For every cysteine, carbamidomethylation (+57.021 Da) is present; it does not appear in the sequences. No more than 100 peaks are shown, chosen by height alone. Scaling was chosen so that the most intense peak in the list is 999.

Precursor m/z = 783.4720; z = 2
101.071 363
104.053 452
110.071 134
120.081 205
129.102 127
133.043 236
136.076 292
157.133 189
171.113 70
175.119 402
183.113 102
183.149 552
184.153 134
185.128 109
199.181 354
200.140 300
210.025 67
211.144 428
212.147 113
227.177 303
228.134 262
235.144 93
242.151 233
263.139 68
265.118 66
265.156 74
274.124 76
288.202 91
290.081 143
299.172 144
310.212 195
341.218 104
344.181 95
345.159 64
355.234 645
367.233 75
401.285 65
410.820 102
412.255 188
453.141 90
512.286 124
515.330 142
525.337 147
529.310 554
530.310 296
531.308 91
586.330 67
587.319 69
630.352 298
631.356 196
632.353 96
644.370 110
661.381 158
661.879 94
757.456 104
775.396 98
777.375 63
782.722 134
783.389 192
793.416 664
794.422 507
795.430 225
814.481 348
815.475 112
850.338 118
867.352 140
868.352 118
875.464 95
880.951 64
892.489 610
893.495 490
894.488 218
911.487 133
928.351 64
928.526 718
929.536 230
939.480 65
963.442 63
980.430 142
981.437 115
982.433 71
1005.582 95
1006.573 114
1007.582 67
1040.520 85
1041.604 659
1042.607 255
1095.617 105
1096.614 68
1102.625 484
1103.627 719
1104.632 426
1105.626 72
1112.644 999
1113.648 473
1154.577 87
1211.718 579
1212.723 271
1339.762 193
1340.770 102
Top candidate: ILQVALNGLENILR
Certainty: 99%
Modified residues: none; Chemical formula: C70H124N20O20; Calculated monoisotopic mass: 1564.9301 Da; Error: -0.4 ppm; Intensity explained: 39%; Cleavages seen: 12 of 13; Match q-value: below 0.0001
Interpreted peaks:
* 175.12 = y1
* 288.20 = y2
* 401.29 = y3
* 515.33 = y4
* 644.37 = y5
* 757.46 = y6
* 814.48 = y7
* 928.53 = y8
* 1041.60 = y9
* 1112.64 = y10
* 1211.72 = y11
* 1339.76 = y12
* 227.18 = b2
* 355.23 = b3
* 525.34 = b5
* 911.49 = y8-NH3
* 1095.62 = y10-NH3
* 661.38 = y12-H2O++
* 199.18 = a2
* 299.17 = internal-QVA
* 341.22 = internal-LQV
* 412.26 = internal-LQVA
* 101.07 = Q immonium
* 661.88 = y12-H2O++ 13C
* 929.54 = y8 13C
* 1042.61 = y9 13C
* 1096.61 = y10-NH3 13C
* 1113.65 = y10 13C
* 1212.72 = y11 13C
* 1340.77 = y12 13C

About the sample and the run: Species: Dreissena rostriformis bugensis. Experimental condition: material: digestive gland. The protein sample was treated with trypsin for digestion. Recorded on Q Exactive HF-X.